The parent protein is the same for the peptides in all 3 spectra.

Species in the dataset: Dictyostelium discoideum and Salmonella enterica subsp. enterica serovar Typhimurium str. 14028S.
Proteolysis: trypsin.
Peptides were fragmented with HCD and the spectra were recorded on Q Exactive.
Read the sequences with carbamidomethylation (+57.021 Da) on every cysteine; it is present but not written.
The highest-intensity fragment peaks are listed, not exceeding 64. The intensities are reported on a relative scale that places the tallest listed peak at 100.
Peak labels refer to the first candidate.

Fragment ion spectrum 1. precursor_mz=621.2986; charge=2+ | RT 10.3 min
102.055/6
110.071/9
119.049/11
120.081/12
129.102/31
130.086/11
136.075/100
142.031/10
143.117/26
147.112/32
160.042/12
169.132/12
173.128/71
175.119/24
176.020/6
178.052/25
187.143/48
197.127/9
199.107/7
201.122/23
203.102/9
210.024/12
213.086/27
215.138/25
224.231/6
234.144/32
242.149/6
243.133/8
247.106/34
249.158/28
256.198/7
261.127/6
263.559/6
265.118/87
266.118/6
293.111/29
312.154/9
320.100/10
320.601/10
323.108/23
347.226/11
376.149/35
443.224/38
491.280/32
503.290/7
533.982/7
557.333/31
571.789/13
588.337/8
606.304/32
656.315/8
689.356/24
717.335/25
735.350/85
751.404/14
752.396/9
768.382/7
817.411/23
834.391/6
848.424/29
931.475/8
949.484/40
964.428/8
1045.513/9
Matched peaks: 136.08 is Imm-Y; 265.12 is a2; 735.35 is y7; 173.13 is int(SI-CO); 187.14 is int(TI-CO); 949.48 is y9; 376.15 is b3-H2O; 606.30 is y6; 491.28 is y5; 234.14 is y2; 147.11 is y1; 129.10 is y1-H2O; 848.42 is y8; 293.11 is b2; 215.14 is int(TI); 717.34 is y7-H2O; 201.12 is int(SI); 347.23 is y3; 130.09 is y1-NH3; 197.13 is int(TI-H2O); 931.48 is y9-H2O; 243.13 is int(IE); 102.06 is a1
Shortlist:
#1 EYTIEDGSISK 0.99

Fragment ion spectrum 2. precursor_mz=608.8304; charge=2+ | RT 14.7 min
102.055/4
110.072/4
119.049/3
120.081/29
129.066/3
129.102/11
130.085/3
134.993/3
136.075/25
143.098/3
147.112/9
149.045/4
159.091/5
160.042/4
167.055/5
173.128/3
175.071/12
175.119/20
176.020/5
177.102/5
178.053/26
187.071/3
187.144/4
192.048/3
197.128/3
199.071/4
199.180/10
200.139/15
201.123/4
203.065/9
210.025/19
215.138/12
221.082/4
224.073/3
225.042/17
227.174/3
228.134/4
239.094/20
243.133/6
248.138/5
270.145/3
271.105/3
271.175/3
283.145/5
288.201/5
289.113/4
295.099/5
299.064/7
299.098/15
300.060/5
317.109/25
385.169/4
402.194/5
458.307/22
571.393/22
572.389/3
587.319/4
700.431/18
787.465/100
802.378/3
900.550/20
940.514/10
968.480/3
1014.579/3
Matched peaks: 787.47 is y7; 317.11 is b3; 458.31 is y4; 571.39 is y5; 900.55 is y8; 175.12 is y1; 700.43 is y6; 200.14 is int(NI-CO); 299.10 is b3-H2O; 215.14 is int(EI-CO); 175.07 is a2; 199.18 is int(II-CO); 203.07 is b2; 243.13 is int(EI); 288.20 is y2; 402.19 is int(SNIS); 102.06 is Imm-E; 228.13 is int(NI); 289.11 is a3; 201.12 is int(IS); 173.13 is int(IS-CO); 1014.58 is y9; 227.17 is int(II); 271.18 is y2-NH3
Shortlist:
#1 DSNISEIGIIR 0.99

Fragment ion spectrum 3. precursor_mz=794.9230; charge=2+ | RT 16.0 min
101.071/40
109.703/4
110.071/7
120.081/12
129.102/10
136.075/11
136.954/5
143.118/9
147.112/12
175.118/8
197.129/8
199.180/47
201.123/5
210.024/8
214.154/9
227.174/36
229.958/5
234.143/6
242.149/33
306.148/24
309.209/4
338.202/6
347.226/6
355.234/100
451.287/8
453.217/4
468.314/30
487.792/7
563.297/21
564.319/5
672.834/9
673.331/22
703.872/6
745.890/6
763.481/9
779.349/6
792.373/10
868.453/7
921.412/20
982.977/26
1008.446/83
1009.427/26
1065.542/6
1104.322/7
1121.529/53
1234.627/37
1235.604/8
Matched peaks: 355.23 is b3; 1008.45 is y9; 1121.53 is y10; 199.18 is a2; 101.07 is Imm-Q; 1234.63 is y11; 227.17 is b2; 242.15 is int(LQ); 468.31 is b4; 673.33 is y12-NH3 2+; 563.30 is y5; 921.41 is y8; 147.11 is y1; 129.10 is y1-H2O; 792.37 is y7; 214.15 is int(LQ-CO); 672.83 is y12-H2O 2+; 451.29 is b4-NH3; 347.23 is y3; 234.14 is y2; 338.20 is b3-NH3; 201.12 is int(LS)
Shortlist:
#1 LLQLLSENDSELSK 0.99

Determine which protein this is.
Midasin (mdn1, Q869L3, Dictyostelium discoideum).